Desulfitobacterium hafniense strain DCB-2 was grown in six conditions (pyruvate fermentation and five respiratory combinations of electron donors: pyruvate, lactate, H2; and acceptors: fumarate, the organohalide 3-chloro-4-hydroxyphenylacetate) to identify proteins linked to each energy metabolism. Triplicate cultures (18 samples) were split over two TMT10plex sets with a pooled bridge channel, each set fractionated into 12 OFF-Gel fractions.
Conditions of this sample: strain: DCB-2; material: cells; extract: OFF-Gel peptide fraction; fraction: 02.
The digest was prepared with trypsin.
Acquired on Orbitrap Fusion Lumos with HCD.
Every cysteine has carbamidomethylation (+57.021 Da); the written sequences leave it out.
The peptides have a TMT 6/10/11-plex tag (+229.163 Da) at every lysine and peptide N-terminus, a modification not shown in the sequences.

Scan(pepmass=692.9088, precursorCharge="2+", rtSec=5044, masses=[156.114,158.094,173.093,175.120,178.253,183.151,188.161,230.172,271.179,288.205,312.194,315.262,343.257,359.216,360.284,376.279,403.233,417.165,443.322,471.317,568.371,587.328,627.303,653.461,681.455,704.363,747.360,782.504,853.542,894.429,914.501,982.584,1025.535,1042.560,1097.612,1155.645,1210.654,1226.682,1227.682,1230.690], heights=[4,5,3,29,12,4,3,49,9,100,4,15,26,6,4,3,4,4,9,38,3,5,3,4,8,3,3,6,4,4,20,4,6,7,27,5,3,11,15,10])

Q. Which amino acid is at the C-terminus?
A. Arginine, R.

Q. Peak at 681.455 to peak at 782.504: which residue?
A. Observed 101.049, residue mass 101.048, matched to threonine (T).

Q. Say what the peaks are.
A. 175.12 = y1 +R; 288.21 = y2 +I; 403.23 = y3 +D; 704.36 = y6 +TAE; 914.50 = y8 +PL; 1042.56 = y9 +Q; 343.26 = b1 +L; 471.32 = b2 +Q; 568.37 = b3 +P; 681.46 = b4 +L; 782.50 = b5 +T; 853.54 = b6 +A; 982.58 = b7 +E; 1097.61 = b8 +D; 158.09 = y1-17; 271.18 = y2-17; 1025.54 = y9-17; 315.26 = a1; 443.32 = a2; 653.46 = a4; 173.09 = TA internal; 312.19 = PLT internal; 417.17 = TAED internal; 627.30 = PLTAED internal; 230.17 = whole tag

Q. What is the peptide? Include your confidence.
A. LQPLTAEDIR 99%

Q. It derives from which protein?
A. Replication-associated recombination protein A (Dhaf_3583, B8FQR3), residues 163 to 172.

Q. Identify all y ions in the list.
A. y1, y2, y3, y6, y8 and y9.

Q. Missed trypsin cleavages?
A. None were missed.

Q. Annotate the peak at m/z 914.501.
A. Identity of m/z 914.501: y8 - the last 8 residues (PLTAEDIR), charge 1+.